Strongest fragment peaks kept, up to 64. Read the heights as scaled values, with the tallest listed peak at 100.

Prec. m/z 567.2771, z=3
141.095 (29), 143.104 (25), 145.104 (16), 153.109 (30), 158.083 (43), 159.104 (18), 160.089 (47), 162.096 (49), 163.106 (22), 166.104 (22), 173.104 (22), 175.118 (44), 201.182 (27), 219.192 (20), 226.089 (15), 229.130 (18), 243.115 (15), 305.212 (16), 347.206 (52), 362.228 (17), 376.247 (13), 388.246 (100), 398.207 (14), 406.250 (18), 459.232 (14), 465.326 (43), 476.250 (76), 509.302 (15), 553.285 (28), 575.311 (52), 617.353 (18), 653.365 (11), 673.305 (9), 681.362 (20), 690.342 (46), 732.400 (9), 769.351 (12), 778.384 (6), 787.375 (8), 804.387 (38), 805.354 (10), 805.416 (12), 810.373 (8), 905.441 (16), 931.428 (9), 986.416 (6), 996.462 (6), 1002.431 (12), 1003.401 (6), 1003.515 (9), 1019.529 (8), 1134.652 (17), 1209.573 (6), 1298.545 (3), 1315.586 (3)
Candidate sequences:
* [+304.2054]-TM[+15.9949]QNTNDVETAR (confidence 0.99)
Modifications: an iTRAQ 8-plex tag on the N-terminus and oxidation on M2
Formula: C60[13C]7H114N21[15N]O27S
Calculated monoisotopic mass: 1698.8150 Da
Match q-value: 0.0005
Organism: Homo sapiens
Fragment matches: 476.250 y4, 347.206 y3, 575.311 y5, 690.342 y6, 175.118 y1, 804.387 y7, 553.285 b2, 681.362 b3, 617.353 b3-CH4SO, 229.130 y2-NH3, 305.212 tag ion, 905.441 y8, 1002.431 y9-NH3, 653.365 a3, 673.305 y6-NH3, 778.384 b4-NH3

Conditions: Source organism: Homo sapiens. Sample details: strain: Calu-3; material: cells. Enzymatic digestion was performed using trypsin. Instrument | TripleTOF 5600.